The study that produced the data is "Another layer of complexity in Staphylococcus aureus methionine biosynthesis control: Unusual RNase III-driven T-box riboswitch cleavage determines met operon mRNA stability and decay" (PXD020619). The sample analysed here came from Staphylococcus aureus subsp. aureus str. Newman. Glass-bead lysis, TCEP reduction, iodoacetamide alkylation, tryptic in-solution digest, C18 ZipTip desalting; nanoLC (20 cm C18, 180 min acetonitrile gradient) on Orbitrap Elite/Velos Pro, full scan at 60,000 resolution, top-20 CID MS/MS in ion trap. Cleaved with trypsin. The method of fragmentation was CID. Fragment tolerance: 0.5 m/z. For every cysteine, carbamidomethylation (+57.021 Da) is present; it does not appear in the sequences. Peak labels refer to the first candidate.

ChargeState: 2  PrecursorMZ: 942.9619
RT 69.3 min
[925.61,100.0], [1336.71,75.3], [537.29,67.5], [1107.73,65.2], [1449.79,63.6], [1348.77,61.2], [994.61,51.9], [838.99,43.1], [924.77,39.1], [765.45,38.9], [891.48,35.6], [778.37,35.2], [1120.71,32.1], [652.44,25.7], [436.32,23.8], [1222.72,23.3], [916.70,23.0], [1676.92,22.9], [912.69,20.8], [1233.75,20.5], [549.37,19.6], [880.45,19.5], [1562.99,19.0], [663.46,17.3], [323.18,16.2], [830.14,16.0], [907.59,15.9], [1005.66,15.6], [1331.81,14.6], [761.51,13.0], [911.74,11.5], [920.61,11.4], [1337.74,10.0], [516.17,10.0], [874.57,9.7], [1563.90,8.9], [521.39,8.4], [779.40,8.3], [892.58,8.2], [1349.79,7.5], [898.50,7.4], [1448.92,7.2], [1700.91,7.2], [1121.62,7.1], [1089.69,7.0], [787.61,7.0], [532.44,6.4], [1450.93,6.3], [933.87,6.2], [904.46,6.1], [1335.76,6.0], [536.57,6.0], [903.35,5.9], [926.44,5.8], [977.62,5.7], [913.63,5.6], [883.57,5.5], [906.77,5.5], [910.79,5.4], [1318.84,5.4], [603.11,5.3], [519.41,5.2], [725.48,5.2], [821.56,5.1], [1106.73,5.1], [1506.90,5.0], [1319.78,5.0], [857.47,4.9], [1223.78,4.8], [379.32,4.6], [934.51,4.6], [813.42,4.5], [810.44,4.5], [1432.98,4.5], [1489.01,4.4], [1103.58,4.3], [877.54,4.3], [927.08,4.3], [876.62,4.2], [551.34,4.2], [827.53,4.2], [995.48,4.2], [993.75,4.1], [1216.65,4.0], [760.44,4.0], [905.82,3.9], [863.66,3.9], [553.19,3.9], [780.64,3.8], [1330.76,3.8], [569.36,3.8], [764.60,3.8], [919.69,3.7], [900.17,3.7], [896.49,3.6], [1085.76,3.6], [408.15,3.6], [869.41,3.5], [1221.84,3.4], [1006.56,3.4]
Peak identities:
m/z 323.18: b3
m/z 379.32: y3
m/z 436.32: b4
m/z 519.41: y5-H2O
m/z 521.39: a5
m/z 532.44: b5-NH3
m/z 537.29: y5
m/z 549.37: b5
m/z 652.44: y6
m/z 663.46: b6
m/z 725.48: y13++
m/z 760.44: b7-H2O
m/z 761.51: b7-NH3
m/z 765.45: y7
m/z 778.37: b7
m/z 779.40: b7 isotope
m/z 830.14: y15-H2O++
m/z 838.99: y15++
m/z 874.57: b8-NH3
m/z 880.45: y8
m/z 891.48: b8
m/z 892.58: b8 isotope
m/z 907.59: y16++
m/z 994.61: y9
m/z 995.48: y9 isotope
m/z 1005.66: b9
m/z 1006.56: b9 isotope
m/z 1089.69: y10-H2O
m/z 1103.58: b10-NH3
m/z 1107.73: y10
m/z 1120.71: b10
m/z 1121.62: b10 isotope
m/z 1216.65: b11-NH3
m/z 1222.72: y11
m/z 1223.78: y11 isotope
m/z 1233.75: b11
m/z 1330.76: b12-H2O
m/z 1331.81: b12-NH3
m/z 1336.71: y12
m/z 1337.74: y12 isotope
m/z 1348.77: b12
m/z 1349.79: b12 isotope
m/z 1449.79: y13
m/z 1450.93: y13 isotope
m/z 1506.90: b14
m/z 1562.99: y14
m/z 1676.92: y15
m/z 1700.91: b16
Proposed peptide: AHNIINDINDIDGTGHR[+10.0083] (0.99)
Formula: C71[13C]6H123N23[15N]4O28
Share of listed intensity explained: 69%
Bonds covered: 14 of 16
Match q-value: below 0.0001
Protein: Acetate kinase (ackA, A6QHP5)
Taxon: Staphylococcus aureus
Residues whose order the peaks leave open: G13-T14, G15-H16